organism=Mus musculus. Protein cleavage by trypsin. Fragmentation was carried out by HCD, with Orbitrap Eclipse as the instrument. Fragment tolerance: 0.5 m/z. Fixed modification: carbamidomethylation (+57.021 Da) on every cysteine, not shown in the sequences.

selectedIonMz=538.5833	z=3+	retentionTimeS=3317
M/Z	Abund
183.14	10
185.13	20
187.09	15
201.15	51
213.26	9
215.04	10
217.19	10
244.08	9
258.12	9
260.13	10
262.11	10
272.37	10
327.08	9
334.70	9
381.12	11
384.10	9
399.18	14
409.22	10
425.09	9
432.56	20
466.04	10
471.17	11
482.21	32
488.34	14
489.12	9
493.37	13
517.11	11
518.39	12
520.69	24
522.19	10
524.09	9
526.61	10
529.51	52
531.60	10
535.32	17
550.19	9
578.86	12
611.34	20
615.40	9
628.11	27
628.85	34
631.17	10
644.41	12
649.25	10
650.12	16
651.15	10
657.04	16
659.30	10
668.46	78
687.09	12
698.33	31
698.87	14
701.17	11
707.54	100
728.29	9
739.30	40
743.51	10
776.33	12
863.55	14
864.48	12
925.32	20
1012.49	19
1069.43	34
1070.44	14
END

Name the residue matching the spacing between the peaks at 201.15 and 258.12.
Subtraction gives 56.97, which matches the residue mass of glycine (G) (57.02).

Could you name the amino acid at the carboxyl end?
Lysine, symbol K.

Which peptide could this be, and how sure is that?
1) SLGTWGSWAGPDHDK | 0.99

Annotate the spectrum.
* 262.11 = y2
* 399.18 = y3
* 611.34 = y5
* 668.46 = y6
* 334.70 = y6(2+)
* 739.30 = y7
* 925.32 = y8
* 1012.49 = y9
* 1069.43 = y10
* 535.32 = y10(2+)
* 707.54 = y13(2+)
* 201.15 = b2
* 258.12 = b3
* 698.33 = y13-18(2+)
* 183.14 = b2-18
* 493.37 = b10-18(2+)
* 1070.44 = y10 13C